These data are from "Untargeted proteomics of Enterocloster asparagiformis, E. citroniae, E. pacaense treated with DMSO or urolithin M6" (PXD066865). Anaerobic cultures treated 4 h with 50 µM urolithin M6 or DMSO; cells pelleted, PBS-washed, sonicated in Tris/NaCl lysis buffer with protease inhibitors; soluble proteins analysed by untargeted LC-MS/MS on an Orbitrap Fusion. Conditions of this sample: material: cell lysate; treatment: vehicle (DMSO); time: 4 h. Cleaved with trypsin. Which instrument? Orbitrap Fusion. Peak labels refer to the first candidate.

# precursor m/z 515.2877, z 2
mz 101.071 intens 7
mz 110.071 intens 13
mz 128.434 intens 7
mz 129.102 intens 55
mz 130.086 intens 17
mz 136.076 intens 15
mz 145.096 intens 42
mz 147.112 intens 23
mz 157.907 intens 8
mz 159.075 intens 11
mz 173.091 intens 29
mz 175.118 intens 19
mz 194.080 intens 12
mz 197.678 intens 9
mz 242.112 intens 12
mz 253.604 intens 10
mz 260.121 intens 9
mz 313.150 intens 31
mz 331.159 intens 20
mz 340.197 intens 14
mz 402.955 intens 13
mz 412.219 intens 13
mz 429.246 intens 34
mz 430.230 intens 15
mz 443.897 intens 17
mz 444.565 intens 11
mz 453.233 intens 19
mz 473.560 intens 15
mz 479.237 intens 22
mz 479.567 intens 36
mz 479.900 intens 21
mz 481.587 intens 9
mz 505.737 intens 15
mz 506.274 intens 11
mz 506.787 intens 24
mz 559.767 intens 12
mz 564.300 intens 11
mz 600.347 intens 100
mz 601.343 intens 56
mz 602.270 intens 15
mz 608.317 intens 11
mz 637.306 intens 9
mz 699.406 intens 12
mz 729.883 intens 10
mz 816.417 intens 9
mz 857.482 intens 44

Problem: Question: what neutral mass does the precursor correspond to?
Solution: Evaluating 2 × (m/z − 1.00728) gives 1028.561 Da.

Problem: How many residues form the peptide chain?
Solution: 10 residues.

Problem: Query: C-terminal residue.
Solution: The residue is lysine (K).

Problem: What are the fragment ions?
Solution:
- 147.112: y1 +K
- 600.347: y5
- 699.406: y6 +V
- 857.482: y8 +SA
- 429.246: y8++
- 173.091: b2 +TA
- 260.121: b3 +S
- 331.159: b4 +A
- 430.230: b5 +V
- 129.102: y1-H2O
- 130.086: y1-NH3
- 242.112: b3-H2O
- 313.150: b4-H2O
- 412.219: b5-H2O
- 145.096: a2
- 506.274: prec-H2O++
- 159.075: internal-AS
- 340.197: internal-PNK

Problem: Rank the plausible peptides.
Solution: TASAVPNKNK
Est. probability: 99%

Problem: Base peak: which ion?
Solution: The peak at m/z 600.347 is assigned to y5, which represents the last 5 residues (PNKNK), charge 1+.

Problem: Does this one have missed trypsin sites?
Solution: No cut occurred after K8, so the count is 1.

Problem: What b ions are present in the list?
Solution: b2, b3, b4 and b5.